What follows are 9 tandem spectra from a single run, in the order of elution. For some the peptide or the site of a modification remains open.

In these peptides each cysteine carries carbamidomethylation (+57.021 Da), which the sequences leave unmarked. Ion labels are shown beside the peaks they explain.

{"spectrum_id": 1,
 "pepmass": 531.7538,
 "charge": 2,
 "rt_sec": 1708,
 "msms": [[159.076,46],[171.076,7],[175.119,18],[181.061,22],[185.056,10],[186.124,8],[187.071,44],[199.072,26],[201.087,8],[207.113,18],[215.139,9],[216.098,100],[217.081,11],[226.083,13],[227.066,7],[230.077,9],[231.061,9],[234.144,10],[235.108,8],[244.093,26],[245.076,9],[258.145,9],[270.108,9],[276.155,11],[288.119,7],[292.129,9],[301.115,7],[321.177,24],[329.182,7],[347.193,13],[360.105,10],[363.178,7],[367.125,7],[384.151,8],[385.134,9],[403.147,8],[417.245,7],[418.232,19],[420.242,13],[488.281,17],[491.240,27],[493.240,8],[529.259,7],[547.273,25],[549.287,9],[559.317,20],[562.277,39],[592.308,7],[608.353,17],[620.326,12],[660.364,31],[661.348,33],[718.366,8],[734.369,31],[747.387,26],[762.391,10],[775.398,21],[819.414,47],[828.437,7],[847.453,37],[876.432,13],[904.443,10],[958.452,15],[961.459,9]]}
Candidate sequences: unassigned

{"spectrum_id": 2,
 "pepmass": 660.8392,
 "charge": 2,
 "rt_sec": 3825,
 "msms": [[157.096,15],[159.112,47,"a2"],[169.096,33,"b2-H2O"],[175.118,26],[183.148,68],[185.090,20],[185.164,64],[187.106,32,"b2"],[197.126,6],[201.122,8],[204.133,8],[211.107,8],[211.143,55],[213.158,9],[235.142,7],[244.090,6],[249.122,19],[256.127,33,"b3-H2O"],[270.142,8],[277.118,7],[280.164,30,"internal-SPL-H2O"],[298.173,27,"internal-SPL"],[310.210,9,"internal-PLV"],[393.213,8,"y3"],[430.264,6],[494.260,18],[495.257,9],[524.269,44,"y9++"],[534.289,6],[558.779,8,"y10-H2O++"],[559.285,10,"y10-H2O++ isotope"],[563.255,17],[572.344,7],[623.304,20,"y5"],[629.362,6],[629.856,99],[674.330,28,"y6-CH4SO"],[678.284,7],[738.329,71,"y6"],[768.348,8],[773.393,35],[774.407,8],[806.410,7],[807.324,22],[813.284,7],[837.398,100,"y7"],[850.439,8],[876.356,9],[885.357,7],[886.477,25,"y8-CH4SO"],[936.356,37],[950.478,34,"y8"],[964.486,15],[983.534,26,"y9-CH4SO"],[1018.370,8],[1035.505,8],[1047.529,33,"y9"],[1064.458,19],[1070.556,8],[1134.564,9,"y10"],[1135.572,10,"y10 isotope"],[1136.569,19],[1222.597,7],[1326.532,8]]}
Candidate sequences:
1. VSSPLVDE[+14.0157]SM[+15.9949]VK | speculative
2. VSSPLVDESM[+15.9949]VK[+14.0157] | speculative
These differ only in where the modification sits.

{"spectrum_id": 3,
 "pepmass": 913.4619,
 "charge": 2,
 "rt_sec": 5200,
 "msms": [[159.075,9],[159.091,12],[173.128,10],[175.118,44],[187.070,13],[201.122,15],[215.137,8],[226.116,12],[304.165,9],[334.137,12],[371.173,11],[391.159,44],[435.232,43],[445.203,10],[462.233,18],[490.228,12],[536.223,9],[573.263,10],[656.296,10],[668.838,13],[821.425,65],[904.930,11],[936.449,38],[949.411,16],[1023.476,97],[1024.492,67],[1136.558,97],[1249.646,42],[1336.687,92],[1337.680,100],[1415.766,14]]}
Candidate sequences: unassigned

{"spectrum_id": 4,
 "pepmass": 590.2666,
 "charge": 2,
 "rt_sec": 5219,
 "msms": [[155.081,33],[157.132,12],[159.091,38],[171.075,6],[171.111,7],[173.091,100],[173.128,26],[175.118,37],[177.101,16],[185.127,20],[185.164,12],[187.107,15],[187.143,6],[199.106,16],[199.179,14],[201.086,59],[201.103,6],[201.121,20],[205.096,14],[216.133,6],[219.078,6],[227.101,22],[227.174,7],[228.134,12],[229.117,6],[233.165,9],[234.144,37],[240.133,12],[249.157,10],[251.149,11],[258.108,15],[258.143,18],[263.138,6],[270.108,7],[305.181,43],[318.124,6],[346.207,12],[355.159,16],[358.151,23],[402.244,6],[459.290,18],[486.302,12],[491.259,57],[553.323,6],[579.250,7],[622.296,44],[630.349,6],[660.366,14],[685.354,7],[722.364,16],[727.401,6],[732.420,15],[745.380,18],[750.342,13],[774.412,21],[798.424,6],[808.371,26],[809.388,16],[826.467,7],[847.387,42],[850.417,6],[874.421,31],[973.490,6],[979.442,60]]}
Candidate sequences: no peptide assigned

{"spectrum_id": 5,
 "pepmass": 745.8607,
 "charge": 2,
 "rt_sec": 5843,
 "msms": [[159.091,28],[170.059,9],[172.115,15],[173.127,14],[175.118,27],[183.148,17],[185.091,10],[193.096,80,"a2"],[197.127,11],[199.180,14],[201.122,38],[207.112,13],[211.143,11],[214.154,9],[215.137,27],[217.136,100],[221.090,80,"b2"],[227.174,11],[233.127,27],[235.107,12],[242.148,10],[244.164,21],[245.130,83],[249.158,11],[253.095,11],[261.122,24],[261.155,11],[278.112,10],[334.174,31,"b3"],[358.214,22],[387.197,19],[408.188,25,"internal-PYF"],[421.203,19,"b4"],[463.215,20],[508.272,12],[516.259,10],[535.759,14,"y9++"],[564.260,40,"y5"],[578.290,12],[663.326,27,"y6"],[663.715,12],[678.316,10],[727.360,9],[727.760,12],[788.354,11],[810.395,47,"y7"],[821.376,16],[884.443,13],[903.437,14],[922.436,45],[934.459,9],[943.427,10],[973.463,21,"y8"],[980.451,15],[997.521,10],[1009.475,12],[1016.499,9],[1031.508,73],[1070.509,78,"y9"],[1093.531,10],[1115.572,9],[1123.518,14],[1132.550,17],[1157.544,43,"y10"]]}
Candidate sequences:
1. GYLSPYFVSNSEK | fair

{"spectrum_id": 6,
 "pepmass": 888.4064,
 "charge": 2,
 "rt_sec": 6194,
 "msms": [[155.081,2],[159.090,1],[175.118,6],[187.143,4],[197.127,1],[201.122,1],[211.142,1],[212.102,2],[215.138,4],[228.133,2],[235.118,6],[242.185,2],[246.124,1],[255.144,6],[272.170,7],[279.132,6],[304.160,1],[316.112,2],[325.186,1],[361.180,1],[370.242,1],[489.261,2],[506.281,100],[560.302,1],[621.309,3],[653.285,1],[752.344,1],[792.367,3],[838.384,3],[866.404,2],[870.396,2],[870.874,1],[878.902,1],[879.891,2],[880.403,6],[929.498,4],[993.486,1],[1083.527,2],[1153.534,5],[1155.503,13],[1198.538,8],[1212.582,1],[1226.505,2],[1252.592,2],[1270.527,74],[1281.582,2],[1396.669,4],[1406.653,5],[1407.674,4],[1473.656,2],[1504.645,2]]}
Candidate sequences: unassigned

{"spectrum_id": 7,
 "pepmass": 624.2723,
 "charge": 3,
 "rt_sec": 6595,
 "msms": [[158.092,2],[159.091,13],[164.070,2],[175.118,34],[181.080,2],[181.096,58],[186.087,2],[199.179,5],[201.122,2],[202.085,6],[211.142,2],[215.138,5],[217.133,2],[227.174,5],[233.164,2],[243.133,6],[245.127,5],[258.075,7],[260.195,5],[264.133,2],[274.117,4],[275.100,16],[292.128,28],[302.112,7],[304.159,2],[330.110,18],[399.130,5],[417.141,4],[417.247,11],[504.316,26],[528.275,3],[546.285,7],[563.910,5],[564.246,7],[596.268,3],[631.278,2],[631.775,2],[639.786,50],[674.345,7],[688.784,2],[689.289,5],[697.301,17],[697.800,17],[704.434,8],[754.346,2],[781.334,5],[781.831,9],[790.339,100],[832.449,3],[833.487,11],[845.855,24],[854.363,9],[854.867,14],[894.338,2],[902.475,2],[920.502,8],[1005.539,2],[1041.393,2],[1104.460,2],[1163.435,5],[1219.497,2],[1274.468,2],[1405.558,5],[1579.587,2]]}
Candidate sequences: none found

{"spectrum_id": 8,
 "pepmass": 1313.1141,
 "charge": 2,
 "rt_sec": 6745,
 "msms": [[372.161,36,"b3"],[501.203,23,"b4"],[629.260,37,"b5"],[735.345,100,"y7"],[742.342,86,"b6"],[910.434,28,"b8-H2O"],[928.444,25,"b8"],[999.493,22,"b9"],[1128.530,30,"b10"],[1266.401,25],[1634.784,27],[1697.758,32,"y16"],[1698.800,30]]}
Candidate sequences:
1. AFH[+15.9949]EQLSVAEITNSAFEPASMMAK | tentative

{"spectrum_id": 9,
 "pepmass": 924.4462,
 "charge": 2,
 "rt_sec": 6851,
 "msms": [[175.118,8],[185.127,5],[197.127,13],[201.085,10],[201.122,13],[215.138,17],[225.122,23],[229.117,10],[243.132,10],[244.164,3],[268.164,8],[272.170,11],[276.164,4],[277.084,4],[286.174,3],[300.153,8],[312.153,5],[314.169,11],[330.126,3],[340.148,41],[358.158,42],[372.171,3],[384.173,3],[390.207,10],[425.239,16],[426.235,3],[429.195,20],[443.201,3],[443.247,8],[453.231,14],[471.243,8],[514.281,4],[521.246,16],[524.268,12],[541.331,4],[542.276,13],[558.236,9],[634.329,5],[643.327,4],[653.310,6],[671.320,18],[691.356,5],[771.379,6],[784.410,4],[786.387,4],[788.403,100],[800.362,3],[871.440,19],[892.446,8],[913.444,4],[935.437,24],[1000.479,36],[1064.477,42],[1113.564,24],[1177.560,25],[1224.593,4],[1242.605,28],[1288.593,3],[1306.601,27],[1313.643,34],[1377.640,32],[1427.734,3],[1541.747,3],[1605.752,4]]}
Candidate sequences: no reliable match

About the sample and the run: The protease used was trypsin. These spectra were measured on Q Exactive.